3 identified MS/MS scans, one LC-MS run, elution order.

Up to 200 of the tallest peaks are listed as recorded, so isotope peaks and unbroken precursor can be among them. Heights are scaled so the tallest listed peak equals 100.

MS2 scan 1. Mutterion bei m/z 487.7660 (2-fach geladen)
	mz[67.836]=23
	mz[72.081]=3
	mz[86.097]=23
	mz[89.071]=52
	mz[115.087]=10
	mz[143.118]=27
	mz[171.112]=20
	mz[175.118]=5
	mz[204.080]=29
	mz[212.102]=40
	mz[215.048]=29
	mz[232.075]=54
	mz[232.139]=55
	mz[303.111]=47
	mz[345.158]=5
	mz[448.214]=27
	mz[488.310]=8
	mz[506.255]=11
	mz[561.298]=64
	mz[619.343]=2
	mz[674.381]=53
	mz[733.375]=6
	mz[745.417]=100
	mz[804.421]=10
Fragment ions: 175.118 y1, 506.255 y4, 619.343 y5, 733.375 y6, 804.421 y7, 171.112 b2, 143.118 a2, 86.097 imm(L/I)
Peptide matches:
1. GLANITTER, firm
Molecular formula: C40H71N13O15
Mass error: -1.9 ppm
Source protein: Methlytransferase, UbiE/COQ5 family (PP_1987, Q88LE6)
Taxon: Pseudomonas putida

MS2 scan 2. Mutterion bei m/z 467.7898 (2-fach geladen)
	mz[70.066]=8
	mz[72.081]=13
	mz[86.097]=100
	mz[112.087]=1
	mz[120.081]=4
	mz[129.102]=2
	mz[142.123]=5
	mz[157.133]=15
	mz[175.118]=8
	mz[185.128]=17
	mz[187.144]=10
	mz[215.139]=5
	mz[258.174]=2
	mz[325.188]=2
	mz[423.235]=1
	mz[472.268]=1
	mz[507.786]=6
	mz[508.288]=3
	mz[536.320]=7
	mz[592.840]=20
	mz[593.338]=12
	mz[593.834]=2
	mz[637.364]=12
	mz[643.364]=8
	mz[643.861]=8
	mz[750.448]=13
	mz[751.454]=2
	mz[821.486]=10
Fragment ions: 175.118 y1, 423.235 y3, 536.320 y4, 637.364 y5, 750.448 y6, 821.486 y7, 185.128 b2, 157.133 a2, 187.144 int. LT-CO, 215.139 int. LT, 86.097 imm(L/I), 112.087 imm(R-NH3), 120.081 imm(F), 751.454 y6 isotope
Peptide matches:
1. IALTLFTR, firm
Molecular formula: C44H75N11O11
Mass error: +0.3 ppm
Source protein: Transcriptional regulator, LysR family (PP_4460, Q88EK2)
Taxon: Pseudomonas putida

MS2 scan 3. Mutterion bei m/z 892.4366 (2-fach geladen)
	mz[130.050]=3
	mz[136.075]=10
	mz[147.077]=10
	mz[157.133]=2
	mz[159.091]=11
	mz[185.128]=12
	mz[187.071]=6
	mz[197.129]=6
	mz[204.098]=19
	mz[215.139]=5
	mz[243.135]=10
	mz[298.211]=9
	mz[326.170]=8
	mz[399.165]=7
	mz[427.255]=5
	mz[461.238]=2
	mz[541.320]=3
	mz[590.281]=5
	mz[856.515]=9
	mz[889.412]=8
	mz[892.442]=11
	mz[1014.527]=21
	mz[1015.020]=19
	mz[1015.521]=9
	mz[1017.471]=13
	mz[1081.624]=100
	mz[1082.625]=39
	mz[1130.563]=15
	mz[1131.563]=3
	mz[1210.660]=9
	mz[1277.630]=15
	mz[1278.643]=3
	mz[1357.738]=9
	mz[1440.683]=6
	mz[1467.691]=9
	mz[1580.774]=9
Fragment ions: 147.077 y1, 204.098 y2, 889.412 y7, 1017.471 y8, 1130.563 y9, 1277.630 y10, 1440.683 y11, 215.139 b2, 1467.691 b11, 1580.774 b12, 130.050 y1-NH3, 187.071 y2-NH3, 197.129 b2-H2O, 326.170 b3-H2O, 892.442 p++, 136.075 imm(Y), 159.091 imm(W), 1131.563 y9 isotope, 1278.643 y10 isotope
Peptide matches:
1. LTEYFLQDRDWLGQ, firm
Molecular formula: C82H118N20O25
Mass error: +0.5 ppm
Source protein: Oxygen-dependent coproporphyrinogen-III oxidase (hemF, Q88RQ6)
Taxon: Pseudomonas putida

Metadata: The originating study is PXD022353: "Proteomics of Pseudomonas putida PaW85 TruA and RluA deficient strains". The sample derives from Pseudomonas putida KT2440. The sample: strain: PaW85 (KT2440 isogenic); material: whole cells; genotype: rluA deletion; medium: M9 glucose + casamino acids; time: mid-log phase. The protein sample was treated with trypsin for digestion. Analysis was carried out on LTQ Orbitrap XL.